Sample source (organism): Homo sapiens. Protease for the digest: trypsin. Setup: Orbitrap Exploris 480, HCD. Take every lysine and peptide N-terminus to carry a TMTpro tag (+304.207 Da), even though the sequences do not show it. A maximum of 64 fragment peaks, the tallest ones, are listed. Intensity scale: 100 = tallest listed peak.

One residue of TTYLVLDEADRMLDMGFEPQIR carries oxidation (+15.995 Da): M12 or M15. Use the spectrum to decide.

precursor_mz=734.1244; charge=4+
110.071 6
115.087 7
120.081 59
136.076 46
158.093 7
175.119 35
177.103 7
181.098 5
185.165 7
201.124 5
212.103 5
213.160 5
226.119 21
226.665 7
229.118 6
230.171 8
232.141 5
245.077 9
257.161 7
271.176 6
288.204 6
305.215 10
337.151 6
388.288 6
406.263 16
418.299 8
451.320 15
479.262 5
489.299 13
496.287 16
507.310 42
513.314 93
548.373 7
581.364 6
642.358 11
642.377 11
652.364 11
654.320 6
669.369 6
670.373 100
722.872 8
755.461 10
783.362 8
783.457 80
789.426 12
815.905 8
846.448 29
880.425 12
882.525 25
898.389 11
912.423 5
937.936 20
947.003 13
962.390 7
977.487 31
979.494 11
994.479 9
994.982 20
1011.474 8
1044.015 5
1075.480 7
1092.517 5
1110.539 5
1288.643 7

TTYLVLDEADRM[Oxidation]LDMGFEPQIR, modified at M12. Checked against y8+ at 977.487 and y9+ at 1092.517: M12 fits, no fit for M15.

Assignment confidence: almost certain
Fragment matches:
m/z 175.12: y1+
m/z 288.20: y2+
m/z 513.31: y4+
m/z 257.16: y4++
m/z 642.36: y5+
m/z 789.43: y6+
m/z 846.45: y7+
m/z 977.49: y8+
m/z 1092.52: y9+
m/z 912.42: y15++
m/z 406.26: b1+
m/z 507.31: b2+
m/z 670.37: b3+
m/z 783.46: b4+
m/z 882.53: b5+
m/z 158.09: y1-NH3+
m/z 271.18: y2-NH3+
m/z 496.29: y4-NH3+
m/z 1075.48: y9-NH3+
m/z 1288.64: y11-CH4SO+
m/z 880.43: y15-CH4SO++
m/z 489.30: b2-H2O+
m/z 652.36: b3-H2O+
m/z 642.38: a3+
m/z 755.46: a4+
m/z 185.17: LV-CO internal
m/z 201.12: LD-CO internal
m/z 213.16: LV internal
m/z 226.12: PQ internal
m/z 229.12: LD internal
m/z 245.08: DE internal
m/z 120.08: F immonium
m/z 136.08: Y immonium
m/z 305.22: cleaved tag